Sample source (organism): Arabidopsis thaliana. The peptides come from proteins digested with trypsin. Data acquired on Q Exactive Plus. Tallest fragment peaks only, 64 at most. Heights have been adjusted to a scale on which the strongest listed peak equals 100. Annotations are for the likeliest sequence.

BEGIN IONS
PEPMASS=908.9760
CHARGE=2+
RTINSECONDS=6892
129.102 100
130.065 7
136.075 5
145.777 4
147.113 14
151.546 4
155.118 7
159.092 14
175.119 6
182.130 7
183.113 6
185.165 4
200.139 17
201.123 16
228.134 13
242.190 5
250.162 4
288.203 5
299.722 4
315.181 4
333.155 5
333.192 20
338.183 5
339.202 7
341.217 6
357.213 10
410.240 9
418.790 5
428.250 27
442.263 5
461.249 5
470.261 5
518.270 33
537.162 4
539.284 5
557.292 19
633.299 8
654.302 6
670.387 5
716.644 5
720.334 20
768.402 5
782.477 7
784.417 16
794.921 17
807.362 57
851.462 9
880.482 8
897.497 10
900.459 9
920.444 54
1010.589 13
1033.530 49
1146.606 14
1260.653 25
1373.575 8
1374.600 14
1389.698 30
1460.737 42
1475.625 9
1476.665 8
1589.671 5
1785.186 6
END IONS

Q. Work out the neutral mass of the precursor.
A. A neutral mass of 1815.937 Da follows from (m/z − 1.00728) × 2.

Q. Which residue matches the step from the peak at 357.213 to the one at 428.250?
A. The gap equals 71.037 and corresponds to alanine (A), which has a residue mass of 71.037.

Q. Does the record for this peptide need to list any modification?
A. None to report.

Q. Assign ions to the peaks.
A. 147.113: y(1) +K, 333.192: y(2) +W, 461.249: y(3) +Q, 518.270: y(4) +G, 633.299: y(5) +D, 720.334: y(6) +S, 807.362: y(7) +S, 920.444: y(8) +L, 1033.530: y(9) +L, 1146.606: y(10) +L, 1260.653: y(11) +N, 1389.698: y(12) +E, 1460.737: y(13) +A, 794.921: y(14) 2+ +K, 851.462: y(15) 2+ +L, 357.213: b(3) +DLK, 428.250: b(4) +A, 557.292: b(5) +E, 784.417: b(7) +NL, 897.497: b(8) +L, 1010.589: b(9) +L, 129.102: y(1)-H2O, 315.181: y(2)-H2O, 339.202: b(3)-H2O, 410.240: b(4)-H2O, 539.284: b(5)-H2O, 654.302: b(6)-NH3, 880.482: b(8)-NH3, 201.123: a(2), 900.459: precursor-NH3 2+, 200.139: int(KA), 228.134: int(NL), 341.217: int(NLL), 442.263: int(LKAE), 470.261: int(ENLL), 159.092: immonium W

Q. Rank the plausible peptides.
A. DLKAENLLLSSDGQWK
Confidence in the match: 99%

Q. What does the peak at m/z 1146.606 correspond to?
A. The ion y(10) gives the peak at m/z 1146.606; it corresponds to the last 10 residues (LLLSSDGQWK), charge 1+.

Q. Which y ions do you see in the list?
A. y1, y2, y3, y4, y5, y6, y7, y8, y9, y10, y11, y12, y13, y14 and y15.